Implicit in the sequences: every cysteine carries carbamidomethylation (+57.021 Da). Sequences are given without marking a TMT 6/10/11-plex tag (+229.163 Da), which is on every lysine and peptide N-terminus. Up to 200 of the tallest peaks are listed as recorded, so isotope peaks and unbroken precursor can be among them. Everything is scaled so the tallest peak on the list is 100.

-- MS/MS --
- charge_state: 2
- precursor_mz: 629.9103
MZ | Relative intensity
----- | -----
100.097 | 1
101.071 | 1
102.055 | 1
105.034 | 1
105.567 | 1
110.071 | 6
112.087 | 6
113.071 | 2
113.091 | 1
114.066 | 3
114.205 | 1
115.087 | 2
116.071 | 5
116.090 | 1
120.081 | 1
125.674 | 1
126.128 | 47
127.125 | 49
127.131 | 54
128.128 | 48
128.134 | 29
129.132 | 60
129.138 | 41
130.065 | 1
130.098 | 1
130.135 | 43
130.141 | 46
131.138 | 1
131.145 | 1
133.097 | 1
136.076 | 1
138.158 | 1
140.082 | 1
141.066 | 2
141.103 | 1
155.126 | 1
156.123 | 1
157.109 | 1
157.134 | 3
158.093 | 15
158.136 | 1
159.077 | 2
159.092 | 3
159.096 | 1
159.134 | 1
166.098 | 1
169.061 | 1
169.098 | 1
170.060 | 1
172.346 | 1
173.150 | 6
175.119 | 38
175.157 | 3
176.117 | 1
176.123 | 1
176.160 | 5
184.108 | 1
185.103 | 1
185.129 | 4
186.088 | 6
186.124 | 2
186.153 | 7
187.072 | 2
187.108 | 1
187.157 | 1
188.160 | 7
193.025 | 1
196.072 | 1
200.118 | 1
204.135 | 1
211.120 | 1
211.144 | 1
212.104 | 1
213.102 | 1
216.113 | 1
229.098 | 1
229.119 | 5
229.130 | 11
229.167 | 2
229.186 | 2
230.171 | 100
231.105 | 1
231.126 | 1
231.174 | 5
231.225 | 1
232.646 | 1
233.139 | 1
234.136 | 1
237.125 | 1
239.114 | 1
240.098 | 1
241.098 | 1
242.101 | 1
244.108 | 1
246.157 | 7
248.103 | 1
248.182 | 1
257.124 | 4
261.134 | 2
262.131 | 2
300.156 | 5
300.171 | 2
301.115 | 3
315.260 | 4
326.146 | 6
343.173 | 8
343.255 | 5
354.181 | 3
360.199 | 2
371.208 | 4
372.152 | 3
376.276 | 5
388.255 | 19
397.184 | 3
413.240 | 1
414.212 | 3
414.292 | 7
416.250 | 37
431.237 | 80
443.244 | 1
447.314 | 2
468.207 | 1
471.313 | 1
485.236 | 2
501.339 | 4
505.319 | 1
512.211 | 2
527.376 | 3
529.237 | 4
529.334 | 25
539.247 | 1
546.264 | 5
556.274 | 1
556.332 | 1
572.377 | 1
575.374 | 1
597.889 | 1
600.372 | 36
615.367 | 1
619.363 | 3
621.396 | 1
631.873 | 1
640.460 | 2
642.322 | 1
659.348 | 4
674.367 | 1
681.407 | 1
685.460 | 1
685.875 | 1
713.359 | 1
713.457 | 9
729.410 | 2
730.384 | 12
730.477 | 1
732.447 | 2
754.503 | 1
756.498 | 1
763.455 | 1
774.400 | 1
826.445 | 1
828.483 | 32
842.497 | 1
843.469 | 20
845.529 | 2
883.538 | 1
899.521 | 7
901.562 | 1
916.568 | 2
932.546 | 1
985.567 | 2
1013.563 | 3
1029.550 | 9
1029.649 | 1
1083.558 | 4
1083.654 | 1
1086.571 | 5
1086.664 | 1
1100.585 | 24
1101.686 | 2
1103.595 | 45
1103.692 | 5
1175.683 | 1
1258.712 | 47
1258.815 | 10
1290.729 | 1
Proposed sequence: LALLNEK (prob. 0.90)
Molecular formula: C52[13C]8H105N11[15N]2O15; Theoretical neutral mass: 1257.8062 Da; Mass error: -0.1 ppm; Explained intensity: 45%; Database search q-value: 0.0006; Neutral mass: 1257.806 Da; Stretches of unproven order: none
Matched peaks:
m/z 102.055: E immonium
m/z 126.128: reporter
m/z 127.125: reporter
m/z 127.131: reporter
m/z 128.128: reporter
m/z 128.134: reporter
m/z 129.132: reporter
m/z 129.138: reporter
m/z 130.135: reporter
m/z 130.141: reporter
m/z 131.138: reporter
m/z 131.145: reporter
m/z 230.171: whole tag
m/z 231.174: whole tag isotope
m/z 315.260: a(1)+
m/z 343.255: b(1)+
m/z 376.276: y(1)+
m/z 414.292: b(2)+
m/z 505.319: y(2)+
m/z 527.376: b(3)+
m/z 619.363: y(3)+
m/z 621.396: parent-NH3++
m/z 640.460: b(4)+
m/z 732.447: y(4)+
m/z 754.503: b(5)+
m/z 845.529: y(5)+
m/z 883.538: b(6)+
m/z 916.568: y(6)+
m/z 1258.815: parent+

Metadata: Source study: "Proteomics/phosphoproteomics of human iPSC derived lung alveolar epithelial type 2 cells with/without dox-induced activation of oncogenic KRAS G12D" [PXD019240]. The sample was sourced from Homo sapiens. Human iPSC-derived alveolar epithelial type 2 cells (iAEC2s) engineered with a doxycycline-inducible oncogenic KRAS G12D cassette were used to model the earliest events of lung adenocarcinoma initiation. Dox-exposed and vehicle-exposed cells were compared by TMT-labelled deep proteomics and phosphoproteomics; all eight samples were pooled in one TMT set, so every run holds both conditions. Experimental condition: strain: iPSC line with NKX2-1 GFP and SFTPC tdTomato reporters; material: iPSC-derived alveolar epithelial type 2 cells; genotype: doxycycline-inducible KRAS G12D in AAVS1; extract: whole proteome; tmt mix: doxycycline vs vehicle. Protease used: trypsin. The spectra were recorded on Q Exactive HF-X. Peaks come from MaxQuant's processed lists, in which most multiply charged fragments are given as 1+.